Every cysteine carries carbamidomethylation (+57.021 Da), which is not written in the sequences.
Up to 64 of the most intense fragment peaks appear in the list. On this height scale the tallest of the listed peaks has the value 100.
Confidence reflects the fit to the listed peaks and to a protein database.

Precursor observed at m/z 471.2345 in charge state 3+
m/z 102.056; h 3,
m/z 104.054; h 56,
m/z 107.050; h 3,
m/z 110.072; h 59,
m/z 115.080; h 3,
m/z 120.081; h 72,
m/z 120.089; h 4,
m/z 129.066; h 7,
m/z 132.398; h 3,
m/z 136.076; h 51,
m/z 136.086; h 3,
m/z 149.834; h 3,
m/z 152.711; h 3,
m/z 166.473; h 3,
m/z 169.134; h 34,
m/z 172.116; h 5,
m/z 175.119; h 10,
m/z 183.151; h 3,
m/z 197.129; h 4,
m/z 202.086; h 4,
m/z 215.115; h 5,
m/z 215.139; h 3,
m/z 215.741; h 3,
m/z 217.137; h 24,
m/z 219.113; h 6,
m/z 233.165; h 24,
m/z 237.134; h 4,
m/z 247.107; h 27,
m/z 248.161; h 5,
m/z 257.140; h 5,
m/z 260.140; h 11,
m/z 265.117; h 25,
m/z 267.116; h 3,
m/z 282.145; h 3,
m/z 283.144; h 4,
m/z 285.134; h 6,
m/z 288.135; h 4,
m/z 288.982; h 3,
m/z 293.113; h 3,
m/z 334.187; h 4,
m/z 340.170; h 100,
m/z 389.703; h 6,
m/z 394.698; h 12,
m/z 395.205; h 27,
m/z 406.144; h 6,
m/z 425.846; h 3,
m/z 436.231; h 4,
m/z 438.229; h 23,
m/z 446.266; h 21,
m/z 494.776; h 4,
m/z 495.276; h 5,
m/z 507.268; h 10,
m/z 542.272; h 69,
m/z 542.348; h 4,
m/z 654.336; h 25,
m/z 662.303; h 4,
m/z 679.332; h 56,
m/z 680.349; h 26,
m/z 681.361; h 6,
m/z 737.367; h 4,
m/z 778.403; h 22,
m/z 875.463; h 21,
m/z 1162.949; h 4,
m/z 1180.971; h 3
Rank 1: EYMLPVHFYGR
ID confidence: 0.99
Modified residues: none | Monoisotopic mass: 1410.6754 Da | Species: Homo sapiens | Cleavage: one end was not made by the enzyme | Stretches of unproven order: E1-Y2, Y9-G10
What each peak is: 102.056 = a1, 104.054 = imm. M, 110.072 = imm. H, 120.081 = imm. F, 136.076 = imm. Y, 169.134 = int. PV-CO, 175.119 = y1, 197.129 = int. PV, 215.115 = y2-NH3, 237.134 = int. VH, 257.140 = int. HF-CO, 265.117 = a2, 285.134 = int. HF, 293.113 = b2, 334.187 = int. PVH, 340.170 = y5²⁺, 389.703 = y6²⁺, 395.205 = y3, 406.144 = b3-H2O, 438.229 = y7²⁺, 494.776 = y8²⁺, 542.272 = y4, 662.303 = y5-NH3, 679.332 = y5, 778.403 = y6, 875.463 = y7

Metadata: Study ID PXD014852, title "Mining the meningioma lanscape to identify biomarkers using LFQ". The sample is from Homo sapiens. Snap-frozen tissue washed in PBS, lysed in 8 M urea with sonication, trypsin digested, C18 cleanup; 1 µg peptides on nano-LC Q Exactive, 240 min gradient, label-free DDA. Proteins were subjected to digestion with trypsin. Acquisition: HCD on Q Exactive.